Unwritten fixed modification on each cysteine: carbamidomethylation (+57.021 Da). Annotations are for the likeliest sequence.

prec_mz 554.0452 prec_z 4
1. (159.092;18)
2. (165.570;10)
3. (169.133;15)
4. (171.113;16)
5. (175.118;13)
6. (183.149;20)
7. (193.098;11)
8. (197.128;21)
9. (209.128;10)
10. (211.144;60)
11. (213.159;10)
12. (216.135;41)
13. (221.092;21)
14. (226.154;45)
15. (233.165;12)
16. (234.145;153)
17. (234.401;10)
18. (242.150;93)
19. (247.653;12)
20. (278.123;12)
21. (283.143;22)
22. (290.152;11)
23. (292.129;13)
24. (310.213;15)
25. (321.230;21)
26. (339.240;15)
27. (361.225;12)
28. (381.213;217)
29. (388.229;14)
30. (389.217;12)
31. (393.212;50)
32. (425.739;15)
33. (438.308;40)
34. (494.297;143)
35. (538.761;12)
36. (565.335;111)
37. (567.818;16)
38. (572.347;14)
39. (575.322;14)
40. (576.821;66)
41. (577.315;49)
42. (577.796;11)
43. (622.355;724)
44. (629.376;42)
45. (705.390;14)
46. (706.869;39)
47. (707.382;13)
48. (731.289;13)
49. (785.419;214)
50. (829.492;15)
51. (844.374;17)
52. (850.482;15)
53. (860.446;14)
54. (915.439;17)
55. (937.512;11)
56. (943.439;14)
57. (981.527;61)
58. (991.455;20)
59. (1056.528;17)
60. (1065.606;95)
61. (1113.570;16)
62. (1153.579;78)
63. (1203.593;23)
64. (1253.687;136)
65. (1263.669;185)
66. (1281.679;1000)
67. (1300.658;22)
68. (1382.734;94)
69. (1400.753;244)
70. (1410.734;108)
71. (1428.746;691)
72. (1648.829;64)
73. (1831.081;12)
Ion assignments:
* 234.145 = y2 +SK
* 381.213 = y3 +F
* 494.297 = y4 +L
* 247.653 = y4^2+
* 565.335 = y5 +A
* 622.355 = y6 +G
* 785.419 = y7 +Y
* 393.212 = y7^2+
* 226.154 = b2 +KP
* 339.240 = b3 +L
* 438.308 = b4 +V
* 1065.606 = b9
* 576.821 = b10^2+ +S
* 1281.679 = b11 +E
* 1428.746 = b12 +F
* 1648.829 = b14 +YG
* 860.446 = b15^2+ +A
* 216.135 = y2-18
* 209.128 = b2-17
* 321.230 = b3-18
* 211.144 = b4-17^2+
* 567.818 = b10-18^2+
* 1263.669 = b11-18
* 1410.734 = b12-18
* 1253.687 = a11
* 1400.753 = a12
* 193.098 = internal-YG-28
* 213.159 = internal-LV
* 221.092 = internal-YG
* 242.150 = internal-GAL
* 292.129 = internal-YGA
* 310.213 = internal-PLV
* 389.217 = internal-GALF
Putative peptide: KPLVINREDSEFYGALFSK (very high)
Modified residues: none | Calculated mass: 2212.1528 Da | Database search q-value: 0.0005 | Protein: Bifunctional lysine-specific demethylase and histidyl-hydroxylase (NEMVEDRAFT_v1g230798, A7SRW5) | Organism: Nematostella vectensis | Order not shown by the fragments: K1-P2, I5-D9, S18-K19

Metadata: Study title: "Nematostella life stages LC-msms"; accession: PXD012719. Organism: Nematostella vectensis. Protein cleavage by trypsin. Instrument for these spectra: Q Exactive. Processing: isotope clusters collapsed and converted to charge 1; other peaks left as measured.